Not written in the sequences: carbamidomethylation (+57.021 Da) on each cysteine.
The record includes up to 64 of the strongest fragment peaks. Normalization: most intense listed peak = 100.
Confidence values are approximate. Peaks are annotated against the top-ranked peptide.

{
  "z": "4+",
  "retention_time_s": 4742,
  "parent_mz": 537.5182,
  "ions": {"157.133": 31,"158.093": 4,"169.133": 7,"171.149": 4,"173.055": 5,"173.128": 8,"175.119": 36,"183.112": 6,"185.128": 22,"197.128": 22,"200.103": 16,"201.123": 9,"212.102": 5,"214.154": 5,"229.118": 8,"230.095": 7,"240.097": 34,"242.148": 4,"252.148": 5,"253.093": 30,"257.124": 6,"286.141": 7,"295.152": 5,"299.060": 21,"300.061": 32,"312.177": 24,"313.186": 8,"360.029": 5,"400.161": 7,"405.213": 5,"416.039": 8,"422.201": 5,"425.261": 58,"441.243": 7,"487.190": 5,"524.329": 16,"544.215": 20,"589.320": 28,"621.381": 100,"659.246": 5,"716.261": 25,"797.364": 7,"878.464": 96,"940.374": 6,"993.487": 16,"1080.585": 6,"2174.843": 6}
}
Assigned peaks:
157.133: a2
158.093: y1-NH3
169.133: PV-CO internal
173.055: GD internal
175.119: y1
185.128: b2
197.128: PV internal
200.103: AQ internal
214.154: QL-CO internal
242.148: QL internal
253.093: HD internal
257.124: QQ internal
286.141: LGD internal
295.152: y2-NH3
312.177: y2
313.186: b3
400.161: FHD internal
425.261: y3
441.243: b4
487.190: SFHD internal
524.329: y4
621.381: y5
797.364: y14²⁺
878.464: y7
993.487: y8
Candidate peptides: {"LAQQLGDGSFHDPCPVIHR": 0.99}
Modified residues: only the fixed ones
Molecular formula: C93H143N29O28S
Calculated mass: 2146.0378 Da
Explained intensity: 68%
Bond coverage: 11 of 18
Peptide ends: one end was not made by the enzyme

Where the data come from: Digestion: trypsin. Analysis was carried out on Q Exactive Plus.